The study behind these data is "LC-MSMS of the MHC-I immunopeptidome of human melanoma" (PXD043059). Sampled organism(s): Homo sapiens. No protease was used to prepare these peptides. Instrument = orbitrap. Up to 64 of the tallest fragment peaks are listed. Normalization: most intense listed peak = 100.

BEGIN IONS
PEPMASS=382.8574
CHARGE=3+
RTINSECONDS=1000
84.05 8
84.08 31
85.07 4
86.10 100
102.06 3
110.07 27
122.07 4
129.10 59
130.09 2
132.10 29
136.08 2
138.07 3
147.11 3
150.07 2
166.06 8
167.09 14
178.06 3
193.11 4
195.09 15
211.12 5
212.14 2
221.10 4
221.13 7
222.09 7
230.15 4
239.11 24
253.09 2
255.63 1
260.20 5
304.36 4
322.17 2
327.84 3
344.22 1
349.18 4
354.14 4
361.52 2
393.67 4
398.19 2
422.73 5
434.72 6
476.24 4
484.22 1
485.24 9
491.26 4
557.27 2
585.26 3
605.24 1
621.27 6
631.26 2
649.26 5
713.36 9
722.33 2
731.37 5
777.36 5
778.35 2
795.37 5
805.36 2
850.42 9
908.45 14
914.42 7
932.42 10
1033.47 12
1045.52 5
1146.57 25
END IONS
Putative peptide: THDREM[Oxidation]TKL, probability 0.99
Monoisotopic mass: 1145.5499 Da
Error: +0.4 ppm
Matched intensity: 56%
Cleavages seen: 7 of 8
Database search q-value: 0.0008
Neutral mass: 1145.550 Da
Annotated peaks:
y1	132.10
y2	260.20
y7	908.45
y8	1045.52
y8+++	349.18
b2	239.11
b3	354.14
b4++	255.63
b6++	393.67
y3-NH3	344.22
y4-NH3	491.26
b2-H2O	221.10
b5-H2O	621.27
b6-CH4SO	722.33
a2	211.12
parent-CH4SO+++	361.52
parent	1146.57
int TK-H2O	212.14
int TK	230.15
int HD	253.09
imm. E-H2O	84.05
imm. K-NH3	84.08
imm. L/I	86.10
imm. E	102.06
imm. H	110.07